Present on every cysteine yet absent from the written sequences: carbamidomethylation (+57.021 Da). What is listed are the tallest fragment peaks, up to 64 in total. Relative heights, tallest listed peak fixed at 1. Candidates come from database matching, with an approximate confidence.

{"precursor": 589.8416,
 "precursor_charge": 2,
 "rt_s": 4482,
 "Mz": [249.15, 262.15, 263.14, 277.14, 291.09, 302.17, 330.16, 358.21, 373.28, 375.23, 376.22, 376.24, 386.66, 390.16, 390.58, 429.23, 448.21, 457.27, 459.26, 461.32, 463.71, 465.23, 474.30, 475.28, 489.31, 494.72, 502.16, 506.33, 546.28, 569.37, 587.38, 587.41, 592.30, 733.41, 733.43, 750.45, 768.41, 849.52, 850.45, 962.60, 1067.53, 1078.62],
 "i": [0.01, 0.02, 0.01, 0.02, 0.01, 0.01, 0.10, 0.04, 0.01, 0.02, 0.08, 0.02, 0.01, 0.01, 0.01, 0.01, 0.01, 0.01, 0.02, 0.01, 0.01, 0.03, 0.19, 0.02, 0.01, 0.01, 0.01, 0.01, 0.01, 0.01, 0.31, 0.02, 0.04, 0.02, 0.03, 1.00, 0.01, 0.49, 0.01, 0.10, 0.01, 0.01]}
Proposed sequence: TDIVYIVLSR (prob. 0.99)
Mods: none; Calculated monoisotopic mass: 1177.6707 Da; Share of listed intensity explained: 87%; Bond coverage: 7 of 9; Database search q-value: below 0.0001; Neutral mass: 1177.669 Da; Order not fixed by the main ion series: T1-D2, S9-R10
Fragment annotation: 262.15 is y2, 375.23 is y3, 474.30 is y4, 587.38 is y5, 750.45 is y6, 849.52 is y7, 962.60 is y8, 330.16 is b3, 429.23 is b4, 592.30 is b5, 358.21 is y3-NH3, 457.27 is y4-NH3, 733.41 is y6-NH3, 302.17 is a3, 263.14 is internal VY, 376.22 is internal IVY

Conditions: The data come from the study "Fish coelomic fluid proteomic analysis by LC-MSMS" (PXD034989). Proteins were proteolysed with trypsin. MS instrument: timsTOF Pro.